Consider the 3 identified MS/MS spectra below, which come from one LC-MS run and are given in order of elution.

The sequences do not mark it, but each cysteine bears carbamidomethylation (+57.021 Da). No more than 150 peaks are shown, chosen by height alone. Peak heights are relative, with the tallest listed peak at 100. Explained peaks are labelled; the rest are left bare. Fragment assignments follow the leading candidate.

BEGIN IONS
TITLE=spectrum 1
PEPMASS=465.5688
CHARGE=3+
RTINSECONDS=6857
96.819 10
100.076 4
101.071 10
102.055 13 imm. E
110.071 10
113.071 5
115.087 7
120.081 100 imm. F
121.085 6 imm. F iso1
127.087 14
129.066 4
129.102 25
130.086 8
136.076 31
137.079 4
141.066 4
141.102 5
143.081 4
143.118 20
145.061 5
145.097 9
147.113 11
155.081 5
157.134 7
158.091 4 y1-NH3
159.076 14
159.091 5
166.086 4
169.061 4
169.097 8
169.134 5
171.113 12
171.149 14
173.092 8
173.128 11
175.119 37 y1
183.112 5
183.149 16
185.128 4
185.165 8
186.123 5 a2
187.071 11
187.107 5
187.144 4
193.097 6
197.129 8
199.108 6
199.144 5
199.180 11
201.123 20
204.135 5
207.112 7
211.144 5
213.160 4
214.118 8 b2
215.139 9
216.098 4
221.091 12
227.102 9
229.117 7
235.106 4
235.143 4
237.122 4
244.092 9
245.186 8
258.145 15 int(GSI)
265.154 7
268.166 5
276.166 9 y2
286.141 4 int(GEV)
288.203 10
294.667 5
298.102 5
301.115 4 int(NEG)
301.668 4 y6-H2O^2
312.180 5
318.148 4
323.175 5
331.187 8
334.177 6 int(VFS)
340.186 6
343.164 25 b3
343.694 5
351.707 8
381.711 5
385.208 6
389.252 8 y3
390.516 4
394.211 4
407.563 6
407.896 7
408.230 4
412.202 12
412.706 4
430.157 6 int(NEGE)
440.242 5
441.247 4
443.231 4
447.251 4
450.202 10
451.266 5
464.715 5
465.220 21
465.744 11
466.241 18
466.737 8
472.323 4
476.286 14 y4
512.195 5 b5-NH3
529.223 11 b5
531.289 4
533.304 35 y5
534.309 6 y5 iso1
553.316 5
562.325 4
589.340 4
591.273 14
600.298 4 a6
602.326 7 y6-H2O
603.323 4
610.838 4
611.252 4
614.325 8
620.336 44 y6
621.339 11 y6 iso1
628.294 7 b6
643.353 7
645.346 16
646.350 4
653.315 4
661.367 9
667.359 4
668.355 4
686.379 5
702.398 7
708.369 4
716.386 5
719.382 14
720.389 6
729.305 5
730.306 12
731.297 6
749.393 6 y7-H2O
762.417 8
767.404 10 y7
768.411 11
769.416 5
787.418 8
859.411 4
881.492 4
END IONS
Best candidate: VNEGEVFSGSITR
Est. probability: 99%
PTMs: none | Formula: C59H95N17O22 | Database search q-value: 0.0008 | Precursor neutral mass: 1393.685 Da | Order not fixed by the main ion series: V1-N2, G4-E5

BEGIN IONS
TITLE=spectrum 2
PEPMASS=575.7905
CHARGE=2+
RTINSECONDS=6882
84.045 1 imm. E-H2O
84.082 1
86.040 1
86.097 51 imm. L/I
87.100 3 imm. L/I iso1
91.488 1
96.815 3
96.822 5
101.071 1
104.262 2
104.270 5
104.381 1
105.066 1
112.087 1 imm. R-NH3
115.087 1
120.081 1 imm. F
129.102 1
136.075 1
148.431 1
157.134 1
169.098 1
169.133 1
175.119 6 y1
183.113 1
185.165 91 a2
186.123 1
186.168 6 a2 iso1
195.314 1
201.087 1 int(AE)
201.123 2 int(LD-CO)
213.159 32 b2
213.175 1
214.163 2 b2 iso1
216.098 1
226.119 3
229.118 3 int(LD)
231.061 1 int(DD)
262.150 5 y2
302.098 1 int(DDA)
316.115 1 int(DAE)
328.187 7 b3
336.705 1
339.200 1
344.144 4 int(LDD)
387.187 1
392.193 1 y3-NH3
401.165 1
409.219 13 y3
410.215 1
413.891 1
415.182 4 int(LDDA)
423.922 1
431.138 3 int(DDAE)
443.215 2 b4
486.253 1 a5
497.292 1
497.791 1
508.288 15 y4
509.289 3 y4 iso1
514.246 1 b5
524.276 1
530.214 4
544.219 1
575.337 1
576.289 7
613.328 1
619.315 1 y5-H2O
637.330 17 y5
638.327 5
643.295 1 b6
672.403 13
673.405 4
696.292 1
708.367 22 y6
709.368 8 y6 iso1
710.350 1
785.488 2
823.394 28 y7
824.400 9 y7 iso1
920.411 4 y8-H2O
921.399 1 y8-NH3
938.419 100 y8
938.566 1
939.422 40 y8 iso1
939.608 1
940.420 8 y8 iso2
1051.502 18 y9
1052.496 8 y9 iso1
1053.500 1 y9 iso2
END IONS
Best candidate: VLDDAEVFSR
Est. probability: 99%
PTMs: none | Formula: C50H79N13O18 | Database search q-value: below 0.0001 | Precursor neutral mass: 1149.566 Da | Order not fixed by the main ion series: none

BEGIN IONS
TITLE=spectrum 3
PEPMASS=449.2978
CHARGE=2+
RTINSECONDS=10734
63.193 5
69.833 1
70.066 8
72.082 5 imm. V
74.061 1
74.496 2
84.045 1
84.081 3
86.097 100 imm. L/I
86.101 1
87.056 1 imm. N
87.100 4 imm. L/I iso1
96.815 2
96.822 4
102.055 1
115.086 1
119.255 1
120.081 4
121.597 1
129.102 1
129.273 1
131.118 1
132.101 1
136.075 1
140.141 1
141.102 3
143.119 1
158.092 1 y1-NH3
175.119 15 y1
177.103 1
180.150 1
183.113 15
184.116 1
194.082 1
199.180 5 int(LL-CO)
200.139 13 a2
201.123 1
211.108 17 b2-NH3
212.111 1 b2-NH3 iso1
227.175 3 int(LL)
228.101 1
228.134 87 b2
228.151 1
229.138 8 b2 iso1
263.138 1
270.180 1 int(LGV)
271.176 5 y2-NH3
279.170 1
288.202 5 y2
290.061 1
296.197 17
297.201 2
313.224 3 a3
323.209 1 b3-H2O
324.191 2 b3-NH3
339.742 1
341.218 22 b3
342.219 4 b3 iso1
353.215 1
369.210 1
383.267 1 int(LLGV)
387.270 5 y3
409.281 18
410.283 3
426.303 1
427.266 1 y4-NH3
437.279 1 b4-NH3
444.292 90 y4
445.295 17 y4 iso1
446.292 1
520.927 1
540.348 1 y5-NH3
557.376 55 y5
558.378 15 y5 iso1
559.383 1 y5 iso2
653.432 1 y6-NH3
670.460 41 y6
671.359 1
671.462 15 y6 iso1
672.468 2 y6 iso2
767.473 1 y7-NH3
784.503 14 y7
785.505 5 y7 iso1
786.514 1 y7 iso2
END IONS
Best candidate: LNLLGVLR
Est. probability: 99%
PTMs: none | Formula: C41H76N12O10 | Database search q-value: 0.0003 | Precursor neutral mass: 896.581 Da | Order not fixed by the main ion series: none

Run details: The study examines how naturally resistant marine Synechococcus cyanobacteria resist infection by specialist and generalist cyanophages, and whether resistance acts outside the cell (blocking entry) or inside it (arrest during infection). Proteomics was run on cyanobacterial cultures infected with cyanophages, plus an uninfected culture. Sample details: organism: Synechococcus; treatment: cyanophage infection. The enzyme used for digestion was trypsin. Fragment spectra were generated by HCD and measured on Q Exactive.